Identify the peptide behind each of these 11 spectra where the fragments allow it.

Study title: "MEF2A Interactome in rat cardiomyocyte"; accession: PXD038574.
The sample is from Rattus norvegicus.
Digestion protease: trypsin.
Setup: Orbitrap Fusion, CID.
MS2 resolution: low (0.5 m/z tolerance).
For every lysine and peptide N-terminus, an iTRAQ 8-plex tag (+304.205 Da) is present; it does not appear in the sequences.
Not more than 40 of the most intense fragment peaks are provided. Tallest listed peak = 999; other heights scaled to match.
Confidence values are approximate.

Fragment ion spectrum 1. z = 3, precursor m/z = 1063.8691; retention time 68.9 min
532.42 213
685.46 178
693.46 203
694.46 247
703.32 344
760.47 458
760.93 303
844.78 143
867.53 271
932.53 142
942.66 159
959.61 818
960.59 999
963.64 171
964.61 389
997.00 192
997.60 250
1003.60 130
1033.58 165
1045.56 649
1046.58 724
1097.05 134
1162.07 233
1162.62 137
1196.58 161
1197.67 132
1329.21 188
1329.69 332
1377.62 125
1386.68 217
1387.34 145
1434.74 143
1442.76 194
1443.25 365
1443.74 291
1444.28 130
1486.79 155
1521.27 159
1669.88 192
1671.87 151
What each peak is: 867.53 y_6, 1196.58 y_9 +AEE, 1669.88 y_14, 1329.69 y_20++, 1386.68 y_21++ +N, 532.42 b_2 +LN, 703.32 b_7++, 760.93 b_8++ +D, 997.60 b_13++, 1162.07 b_16++ +AEE, 1197.67 y_9 iso1
Best match: LNPNKDN[Deamidated]DGASEEAEESGSQGK - 0.25; or LNPN[Deamidated]KDNDGASEEAEESGSQGK - 0.25; or LNPNKDNDGASEEAEESGSQGK isolated at M+1 - 0.10; or LN[Deamidated]PNKDNDGASEEAEESGSQGK - 0.10

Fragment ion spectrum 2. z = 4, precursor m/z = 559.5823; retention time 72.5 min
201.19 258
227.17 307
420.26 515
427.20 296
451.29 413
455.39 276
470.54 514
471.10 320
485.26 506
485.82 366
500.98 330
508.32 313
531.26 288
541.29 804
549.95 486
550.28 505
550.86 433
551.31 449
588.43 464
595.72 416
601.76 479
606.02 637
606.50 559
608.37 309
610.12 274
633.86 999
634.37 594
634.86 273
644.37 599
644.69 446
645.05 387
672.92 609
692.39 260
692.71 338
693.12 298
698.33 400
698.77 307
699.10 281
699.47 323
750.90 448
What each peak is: 451.29 y_1 +K, 588.43 y_2 +H, 485.26 y_5++ +PHF, 420.26 b_1 +N[Deamidated], 608.37 b_3 +GM, 633.86 b_6++ +ILK, 750.90 b_8++ +PH
Best match: N[Deamidated]GMILKPHFHK - 0.95

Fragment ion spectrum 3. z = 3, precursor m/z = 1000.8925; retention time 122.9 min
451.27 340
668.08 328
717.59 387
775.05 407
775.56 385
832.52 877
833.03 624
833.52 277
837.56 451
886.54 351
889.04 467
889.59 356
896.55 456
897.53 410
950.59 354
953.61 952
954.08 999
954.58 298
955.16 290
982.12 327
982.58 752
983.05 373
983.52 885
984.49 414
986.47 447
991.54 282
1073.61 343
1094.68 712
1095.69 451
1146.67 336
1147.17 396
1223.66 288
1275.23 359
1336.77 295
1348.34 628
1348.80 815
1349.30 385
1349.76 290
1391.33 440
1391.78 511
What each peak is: 451.27 y_1 +K, 837.56 y_4 +EQE, 950.59 y_5 +L, 1094.68 y_7 +GS, 1223.66 y_8 +E, 1336.77 y_9 +L, 668.08 b_6++, 832.52 b_9++ +VDD, 889.04 b_10++ +L, 953.61 b_11++ +E, 982.12 b_12++ +G, 1146.67 b_15++ +SLE, 1275.23 b_17++ +QE, 775.05 b_8++ or y_11-H2O++, 1095.69 y_7 iso1
Best match: VKLEQQVDDLEGSLEQEK isolated at M+1 - 0.90

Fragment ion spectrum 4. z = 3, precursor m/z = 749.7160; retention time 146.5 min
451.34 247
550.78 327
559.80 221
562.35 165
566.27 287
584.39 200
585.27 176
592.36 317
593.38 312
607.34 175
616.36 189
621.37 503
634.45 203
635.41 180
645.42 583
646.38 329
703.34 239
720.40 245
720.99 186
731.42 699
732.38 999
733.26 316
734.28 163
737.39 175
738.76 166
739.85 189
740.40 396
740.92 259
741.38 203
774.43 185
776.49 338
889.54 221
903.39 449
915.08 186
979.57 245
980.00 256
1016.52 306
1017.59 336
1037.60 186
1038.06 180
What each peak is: 566.27 y_4, 703.34 y_5 +H, 774.43 y_6 +A, 903.39 y_7 +E, 1016.52 y_8 +I, 776.49 b_4, 889.54 b_5 +L, 1017.59 b_6 +Q, 737.39 b_10++, 980.00 b_14++
Best match: DLNELQTLIEAHFEN[Deamidated]R - 0.80; or DLNELQTLIEAHFENR[Deamidated] - 0.10

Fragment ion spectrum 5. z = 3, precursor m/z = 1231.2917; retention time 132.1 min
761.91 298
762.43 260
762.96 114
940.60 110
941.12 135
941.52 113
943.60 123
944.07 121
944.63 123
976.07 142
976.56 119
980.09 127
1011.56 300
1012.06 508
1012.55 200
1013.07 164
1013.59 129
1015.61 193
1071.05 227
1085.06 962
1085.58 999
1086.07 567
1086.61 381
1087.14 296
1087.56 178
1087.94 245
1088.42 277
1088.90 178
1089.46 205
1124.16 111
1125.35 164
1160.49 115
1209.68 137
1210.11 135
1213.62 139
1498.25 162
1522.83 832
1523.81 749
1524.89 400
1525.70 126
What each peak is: 1213.62 y_8, 1522.83 y_11 +PPD, 761.91 y_11++, 980.09 y_15++, 940.60 b_10++, 976.07 b_11++ +A, 1011.56 b_12++ +A, 1085.06 b_13++ +F, 943.60 a_3, 1523.81 y_11 iso1
Best match: FSKEEIDQM[Oxidation]FAAFPPDVTGNLDYK isolated at M+1 - 0.65; or FSKEEIDQ[Deamidated]M[Oxidation]FAAFPPDVTGNLDYK - 0.20

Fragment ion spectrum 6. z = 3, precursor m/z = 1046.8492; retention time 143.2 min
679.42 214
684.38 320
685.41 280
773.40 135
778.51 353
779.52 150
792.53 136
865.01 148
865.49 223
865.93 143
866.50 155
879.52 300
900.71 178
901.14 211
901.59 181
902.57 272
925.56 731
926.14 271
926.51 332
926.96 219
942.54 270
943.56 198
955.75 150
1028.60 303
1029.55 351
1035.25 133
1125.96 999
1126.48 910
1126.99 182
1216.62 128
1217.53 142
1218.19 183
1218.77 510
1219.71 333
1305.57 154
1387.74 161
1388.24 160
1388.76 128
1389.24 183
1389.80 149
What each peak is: 773.40 y_7, 679.42 b_3 +LNF, 792.53 b_4 +L, 879.52 b_5 +S, 1218.77 b_8 +PEL, 1389.80 b_23++
Best match: LNFLSPELPAVAEFSTN[Deamidated]ETMGHSADR - 0.30; or LNFLSPELPAVAEFSTNETMGHSADR isolated at M+1 - 0.20

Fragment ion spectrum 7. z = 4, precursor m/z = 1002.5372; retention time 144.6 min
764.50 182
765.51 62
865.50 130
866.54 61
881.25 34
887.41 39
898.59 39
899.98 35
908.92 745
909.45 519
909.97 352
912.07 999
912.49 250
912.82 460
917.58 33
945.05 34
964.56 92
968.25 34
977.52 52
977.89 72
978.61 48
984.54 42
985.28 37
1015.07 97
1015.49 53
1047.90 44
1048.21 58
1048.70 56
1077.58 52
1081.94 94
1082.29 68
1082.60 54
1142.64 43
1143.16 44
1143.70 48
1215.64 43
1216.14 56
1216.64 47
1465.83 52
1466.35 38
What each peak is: 764.50 y_4, 865.50 y_5 +T, 964.56 y_6 +V, 1143.16 b_16++, 1465.83 b_22++, 1215.64 y_9-H2O, 765.51 y_4 iso1, 866.54 y_5 iso1
Best match: KILGQ[Deamidated]EGDASYLASEISTWDGVIVTPSEK - 0.25; or KILGQEGDASYLASEISTWDGVIVTPSEK isolated at M+1 - 0.25

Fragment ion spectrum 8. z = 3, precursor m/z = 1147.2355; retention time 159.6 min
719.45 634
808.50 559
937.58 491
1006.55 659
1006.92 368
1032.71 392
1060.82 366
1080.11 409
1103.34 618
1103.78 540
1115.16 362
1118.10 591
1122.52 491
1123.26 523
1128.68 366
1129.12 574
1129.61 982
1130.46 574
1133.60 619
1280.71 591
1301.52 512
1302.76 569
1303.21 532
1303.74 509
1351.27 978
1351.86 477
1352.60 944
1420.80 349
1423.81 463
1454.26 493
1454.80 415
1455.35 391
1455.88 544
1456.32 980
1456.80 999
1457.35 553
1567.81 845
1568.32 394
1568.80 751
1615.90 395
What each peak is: 808.50 y_4, 937.58 y_5 +E, 1280.71 y_8 +DDL, 719.45 b_4, 1615.90 b_12, 1080.11 b_17++
Best match: DGELPVEDDIDLSDVELDDLEKDEL isolated at M+1 - 0.60

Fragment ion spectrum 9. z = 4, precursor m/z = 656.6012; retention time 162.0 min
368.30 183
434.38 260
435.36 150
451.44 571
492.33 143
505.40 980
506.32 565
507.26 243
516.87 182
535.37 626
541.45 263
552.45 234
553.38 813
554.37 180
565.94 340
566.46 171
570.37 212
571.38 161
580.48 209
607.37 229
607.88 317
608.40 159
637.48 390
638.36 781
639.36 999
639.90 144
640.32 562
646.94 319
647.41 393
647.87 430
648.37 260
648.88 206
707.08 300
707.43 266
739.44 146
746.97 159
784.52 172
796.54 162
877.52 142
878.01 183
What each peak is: 451.44 y_1 +K, 580.48 y_2 +E, 637.48 y_3 +G, 784.52 y_4 +F, 516.87 y_6++ +TM[Oxidation], 646.94 y_8++ +FL, 746.97 y_10++ +TV, 877.52 y_12++ +NF, 434.38 b_1 +E, 505.40 b_2 +A, 739.44 b_11++
Best match: EAPGPINFTVFLTM[Oxidation]FGEK isolated at M+1 - 0.70; or EAPGPIN[Deamidated]FTVFLTM[Oxidation]FGEK - 0.15

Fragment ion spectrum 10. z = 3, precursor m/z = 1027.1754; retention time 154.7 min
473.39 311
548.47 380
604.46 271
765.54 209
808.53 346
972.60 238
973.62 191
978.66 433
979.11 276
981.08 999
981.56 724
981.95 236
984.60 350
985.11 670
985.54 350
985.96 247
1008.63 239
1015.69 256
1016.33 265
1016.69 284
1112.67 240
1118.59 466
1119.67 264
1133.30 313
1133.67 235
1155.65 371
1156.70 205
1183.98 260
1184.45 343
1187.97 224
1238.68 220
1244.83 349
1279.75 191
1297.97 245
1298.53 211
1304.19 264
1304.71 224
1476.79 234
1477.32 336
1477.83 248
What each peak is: 473.39 y_4, 604.46 y_5 +M, 808.53 y_7 +GF, 1118.59 y_9 +YM[Oxidation], 1304.71 y_11 +SV, 1015.69 b_8, 981.56 b_18++, 1238.68 b_22++, 1304.19 b_23++ +M, 972.60 b_18-H2O++, 1119.67 y_9 iso1
Best match: LGLEGGAIADSQ[Deamidated]ISASSVYM[Oxidation]GFMGLQR - 0.35; or LGLEGGAIADSQISASSVYM[Oxidation]GFMGLQR isolated at M+1 - 0.20

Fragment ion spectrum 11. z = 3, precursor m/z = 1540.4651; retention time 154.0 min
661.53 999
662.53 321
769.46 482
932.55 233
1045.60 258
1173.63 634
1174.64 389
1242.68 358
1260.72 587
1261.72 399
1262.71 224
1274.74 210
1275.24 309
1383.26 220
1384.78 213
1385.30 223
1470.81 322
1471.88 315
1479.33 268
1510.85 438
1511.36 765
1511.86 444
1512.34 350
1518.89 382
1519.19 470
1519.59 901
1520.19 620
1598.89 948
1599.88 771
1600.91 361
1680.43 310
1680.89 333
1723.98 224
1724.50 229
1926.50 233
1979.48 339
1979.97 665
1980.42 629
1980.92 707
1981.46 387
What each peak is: 661.53 y_3 +PIK, 1274.74 y_16++, 1510.85 y_20++, 1680.43 y_23++ +PLQ[Deamidated], 1723.98 y_24++ +S, 769.46 b_4, 932.55 b_5 +Y, 1045.60 b_6 +L, 1173.63 b_7 +Q, 1260.72 b_8 +S, 1470.81 b_10 +PL, 1519.19 b_23++, 1979.97 b_28++, 1242.68 b_8-H2O, 662.53 y_3 iso1, 1174.64 b_7 iso1, 1261.72 b_8 iso1, 1471.88 b_10 iso1
Best match: GYEDYLQSPLQ[Deamidated]PLM[Oxidation]DNLESQTYEVFEKDPIK - 0.30; or GYEDYLQSPLQPLM[Oxidation]DN[Deamidated]LESQTYEVFEKDPIK - 0.25; or GYEDYLQSPLQPLM[Oxidation]DNLESQ[Deamidated]TYEVFEKDPIK - 0.20